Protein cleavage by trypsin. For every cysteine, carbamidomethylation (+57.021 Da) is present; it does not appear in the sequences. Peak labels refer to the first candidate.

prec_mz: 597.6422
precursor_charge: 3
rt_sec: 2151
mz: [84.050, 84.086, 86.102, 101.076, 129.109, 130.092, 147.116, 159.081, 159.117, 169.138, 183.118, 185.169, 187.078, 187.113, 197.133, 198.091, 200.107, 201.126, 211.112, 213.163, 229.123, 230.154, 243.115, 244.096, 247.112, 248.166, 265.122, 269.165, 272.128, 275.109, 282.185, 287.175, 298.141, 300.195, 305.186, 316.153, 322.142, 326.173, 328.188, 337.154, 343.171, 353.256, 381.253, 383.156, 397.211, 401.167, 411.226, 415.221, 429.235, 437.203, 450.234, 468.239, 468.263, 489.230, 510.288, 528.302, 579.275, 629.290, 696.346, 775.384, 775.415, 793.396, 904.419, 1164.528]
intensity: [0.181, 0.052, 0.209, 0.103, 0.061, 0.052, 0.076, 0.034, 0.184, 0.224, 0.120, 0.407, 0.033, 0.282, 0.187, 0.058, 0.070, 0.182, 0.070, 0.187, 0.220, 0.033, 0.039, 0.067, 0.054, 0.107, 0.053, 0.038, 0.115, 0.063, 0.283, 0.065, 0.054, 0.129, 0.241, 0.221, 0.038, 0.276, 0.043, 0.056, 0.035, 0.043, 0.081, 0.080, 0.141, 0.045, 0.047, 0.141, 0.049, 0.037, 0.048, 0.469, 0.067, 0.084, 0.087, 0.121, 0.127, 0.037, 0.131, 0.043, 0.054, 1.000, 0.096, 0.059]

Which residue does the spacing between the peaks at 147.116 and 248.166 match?
Taking the difference yields 101.050, in agreement with threonine (T), residue mass 101.048.

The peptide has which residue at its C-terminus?
Lysine, i.e. K.

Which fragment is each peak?
y1 (147.116); y2 (248.166); y3 (305.186); y4 (468.239); y6 (696.346); y7 (793.396); y7++ (397.211); y11 (1164.528); b2 (213.163); b3 (300.195); b5 (528.302); y1-NH3 (130.092); y2-H2O (230.154); y3-H2O (287.175); y4-H2O (450.234); y5-H2O (579.275); y7-H2O (775.384); y8-NH3 (904.419); b3-H2O (282.185); b4-H2O (381.253); b5-H2O (510.288); a2 (185.169); int(GT) (159.081); int(SV-CO) (159.117); int(PV-CO) (169.138); int(IS-H2O) (183.118); int(SV) (187.113); int(PV) (197.133); int(AQ) (200.107); int(IS) (201.126); int(VE-H2O) (211.112); int(VE) (229.123); int(GDA) (244.096); int(VGD) (272.128); int(SVE-H2O) (298.141); int(SVE) (316.153); int(YGT) (322.142); int(PVE) (326.173); int(VEV) (328.188); int(EVGD) (401.167); int(SVEV) (415.221); int(ISVE) (429.235); int(PVEY) (489.230)

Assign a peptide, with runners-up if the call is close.
- VISVEVGDAQPVEYGTK | 99%

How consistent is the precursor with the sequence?
We calculate m/z 597.6439, so the error is -2.8 ppm.

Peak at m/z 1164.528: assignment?
m/z 1164.528 = y11; the last 11 residues (GDAQPVEYGTK), charge 1+.

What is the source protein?
Biotin carboxyl carrier protein of acetyl-CoA carboxylase (AA973_04810, A0A1A9H927, Helicobacter pylori), residues 138 to 154 (not unique: other genes encoding it, 1).

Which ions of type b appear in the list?
b2, b3 and b5.